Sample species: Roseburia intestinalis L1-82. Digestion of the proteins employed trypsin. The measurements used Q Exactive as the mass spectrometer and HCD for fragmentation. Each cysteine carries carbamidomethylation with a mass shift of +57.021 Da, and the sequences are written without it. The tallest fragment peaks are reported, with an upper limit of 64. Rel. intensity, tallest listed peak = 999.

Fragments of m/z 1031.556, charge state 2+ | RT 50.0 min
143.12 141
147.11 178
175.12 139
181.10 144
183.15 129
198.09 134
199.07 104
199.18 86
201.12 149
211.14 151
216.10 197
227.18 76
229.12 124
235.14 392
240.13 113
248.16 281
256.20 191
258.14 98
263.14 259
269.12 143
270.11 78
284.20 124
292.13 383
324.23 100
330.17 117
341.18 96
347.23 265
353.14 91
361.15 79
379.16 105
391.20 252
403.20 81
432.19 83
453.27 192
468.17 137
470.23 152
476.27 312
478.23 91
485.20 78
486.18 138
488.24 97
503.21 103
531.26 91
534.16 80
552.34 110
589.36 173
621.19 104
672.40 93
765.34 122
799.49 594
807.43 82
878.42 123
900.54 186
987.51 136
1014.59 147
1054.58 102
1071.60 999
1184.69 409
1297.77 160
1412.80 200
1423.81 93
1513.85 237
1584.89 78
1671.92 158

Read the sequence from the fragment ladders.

Precursor m/z 1031.556, charge 2+, neutral mass 2061.097 Da.

Take water plus a proton (19.018) as the start and read the y series from the C-terminus:
y1 147.11: +128.09 = K
y2 248.16: +101.05 = T
y3 347.23: +99.07 = V
y4 476.27: +129.04 = E
y5 589.36: +113.09 = L/I
y7 799.49: +210.13 = a gap (could be L/I + P, in either order)
y8 900.54: +101.05 = T
y9 1014.59: +114.05 = N
y10 1071.60: +57.01 = G
y11 1184.69: +113.09 = L/I
y12 1297.77: +113.08 = L/I
y13 1412.80: +115.03 = D
y14 1513.85: +101.05 = T
y15 1584.89: +71.04 = A
y16 1671.92: +87.03 = S
Subtracting the last y ion from MH+: 390.18 = an open gap

In the b series, reading runs from the N-terminus and begins at a proton (1.007):
b2 263.14: +262.13 = a gap (could be V + Y, in either order)
b3 391.20: +128.06 = Q
b4 478.23: +87.03 = S
b 765.34: +287.11 = a gap (could be T + W, in either order)
b 878.42: +113.08 = L/I

Combined: <gap 262.13>QSATDLLGNT<gap 210.13>LEVTK. These steps give only the mass of each gap. Mass does not tell L from I, so L stands for either.

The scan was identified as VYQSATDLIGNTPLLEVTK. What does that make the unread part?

VY accounts for the 262.13 gap (calc. 262.132).
PL accounts for the 210.13 gap (calc. 210.137).
The whole peptide comes to 2061.099 Da, against 2061.097 measured.

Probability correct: 99%
Fragment matches: 147.11 [y1]; 183.15 [int PL-CO]; 198.09 [int QS-H2O]; 199.18 [int LI-CO]; 201.12 [int VT]; 211.14 [int PL]; 216.10 [int QS]; 227.18 [int LI]; 229.12 [int DL]; 235.14 [a2]; 248.16 [y2]; 263.14 [b2]; 284.20 [int LIG]; 292.13 [int YQ]; 324.23 [int PLL]; 330.17 [int TDL]; 347.23 [y3]; 361.15 [int YQS-H2O]; 379.16 [int YQS]; 391.20 [b3]; 453.27 [int PLLE]; 476.27 [y4]; 478.23 [b4]; 531.26 [b5-H2O]; 552.34 [int PLLEV]; 589.36 [y5]; 765.34 [b7]; 799.49 [y7]; 878.42 [b8]; 900.54 [y8]; 1014.59 [y9]; 1054.58 [y10-NH3]; 1071.60 [y10]; 1184.69 [y11]; 1297.77 [y12]; 1412.80 [y13]; 1513.85 [y14]; 1584.89 [y15]; 1671.92 [y16]